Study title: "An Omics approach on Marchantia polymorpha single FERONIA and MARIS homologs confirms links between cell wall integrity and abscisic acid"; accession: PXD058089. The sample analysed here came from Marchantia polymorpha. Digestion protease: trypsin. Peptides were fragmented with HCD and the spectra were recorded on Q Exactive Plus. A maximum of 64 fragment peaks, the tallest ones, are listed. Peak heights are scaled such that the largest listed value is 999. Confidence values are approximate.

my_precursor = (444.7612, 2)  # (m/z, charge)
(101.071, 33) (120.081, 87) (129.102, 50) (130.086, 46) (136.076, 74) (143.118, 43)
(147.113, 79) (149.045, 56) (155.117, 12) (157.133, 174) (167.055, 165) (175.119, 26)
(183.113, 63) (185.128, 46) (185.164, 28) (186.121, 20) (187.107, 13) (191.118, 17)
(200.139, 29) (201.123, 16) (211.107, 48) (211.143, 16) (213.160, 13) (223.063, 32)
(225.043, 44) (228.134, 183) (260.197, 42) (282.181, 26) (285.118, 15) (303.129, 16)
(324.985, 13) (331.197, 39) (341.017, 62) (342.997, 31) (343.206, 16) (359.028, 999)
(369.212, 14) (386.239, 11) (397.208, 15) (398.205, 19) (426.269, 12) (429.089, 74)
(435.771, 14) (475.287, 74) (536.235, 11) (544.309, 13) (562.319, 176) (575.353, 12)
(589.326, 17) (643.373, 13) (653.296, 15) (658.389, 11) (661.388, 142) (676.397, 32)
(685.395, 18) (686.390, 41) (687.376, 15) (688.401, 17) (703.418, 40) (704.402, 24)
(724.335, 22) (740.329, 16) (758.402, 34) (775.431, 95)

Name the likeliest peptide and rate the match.
LNVSGGTIK
Chance of being right: 99%

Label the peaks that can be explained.
228.134 (b2), 562.319 (y6), 661.388 (y7), 775.431 (y8), 147.113 (y1), 475.287 (y5), 129.102 (y1-H2O), 211.107 (b2-NH3), 130.086 (y1-NH3), 260.197 (y2), 331.197 (y7++), 758.402 (y8-NH3), 200.139 (a2), 201.123 (y4-NH3++), 303.129 (internal SGGT), 397.208 (b4-NH3), 544.309 (y6-H2O), 643.373 (y7-H2O)

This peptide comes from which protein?
Uncharacterized protein (AXG93_4421s1270, A0A176WGF8), residues 119 to 127.

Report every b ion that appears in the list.
b2.